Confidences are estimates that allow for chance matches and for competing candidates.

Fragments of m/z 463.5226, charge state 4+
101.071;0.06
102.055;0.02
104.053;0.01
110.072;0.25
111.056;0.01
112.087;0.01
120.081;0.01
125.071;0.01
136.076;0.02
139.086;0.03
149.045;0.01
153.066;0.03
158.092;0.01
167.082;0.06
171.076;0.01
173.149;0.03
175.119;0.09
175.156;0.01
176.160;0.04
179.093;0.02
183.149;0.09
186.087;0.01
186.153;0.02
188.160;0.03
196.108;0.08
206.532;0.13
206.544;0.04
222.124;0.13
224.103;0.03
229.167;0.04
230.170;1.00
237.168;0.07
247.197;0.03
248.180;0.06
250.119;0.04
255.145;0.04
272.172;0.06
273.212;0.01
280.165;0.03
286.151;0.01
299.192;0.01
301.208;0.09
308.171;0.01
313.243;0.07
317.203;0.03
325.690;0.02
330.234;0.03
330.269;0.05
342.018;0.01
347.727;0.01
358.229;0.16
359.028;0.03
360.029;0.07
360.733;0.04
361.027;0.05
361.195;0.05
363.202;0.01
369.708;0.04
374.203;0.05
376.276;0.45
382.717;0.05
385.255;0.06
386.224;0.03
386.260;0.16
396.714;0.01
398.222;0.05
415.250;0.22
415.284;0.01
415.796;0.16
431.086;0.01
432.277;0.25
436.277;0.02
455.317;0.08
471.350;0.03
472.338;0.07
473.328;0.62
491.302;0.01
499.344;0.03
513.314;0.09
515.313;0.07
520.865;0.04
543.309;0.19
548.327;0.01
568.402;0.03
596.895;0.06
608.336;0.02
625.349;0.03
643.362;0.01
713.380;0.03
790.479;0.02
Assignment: [+229.1629]-QGQTS[+79.9663]PIK[+229.1629]PK[+229.1629]
ID confidence: very likely, 85%
Lower-ranked matches: [+229.1629]-QGQT[+79.9663]SPIK[+229.1629]PK[+229.1629] (long shot, 10%)
Same sequence; the site is what is uncertain.
Monoisotopic mass: 1850.0635 Da
Precursor error: -1.2 ppm
Protein: Protein TANC2 (TANC2, Q9HCD6)
Protein positions: 1973-1982
Observed mass: 1850.061 Da
Order taken from the database: T4-S5
Matched peaks, assuming the first:
376.28 → y1
473.33 → y2
237.17 → y2++
415.80 → y3++
472.34 → y4++
520.87 → y5++
358.23 → b1
415.25 → b2
543.31 → b3
455.32 → y2-H2O
398.22 → b2-NH3
713.38 → b5-H3PO4
330.23 → a1
515.31 → a3
568.40 → int. PIK[+229.1629]
101.07 → Imm-Q
230.17 → cleaved tag

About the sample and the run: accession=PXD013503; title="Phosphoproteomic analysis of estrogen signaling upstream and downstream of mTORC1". The sample analysed here came from Homo sapiens. Conditions of this sample: strain: MCF-7; material: cells; mixed conditions: estrogen; estrogen plus rapamycin. For these measurements the instrument was Q Exactive.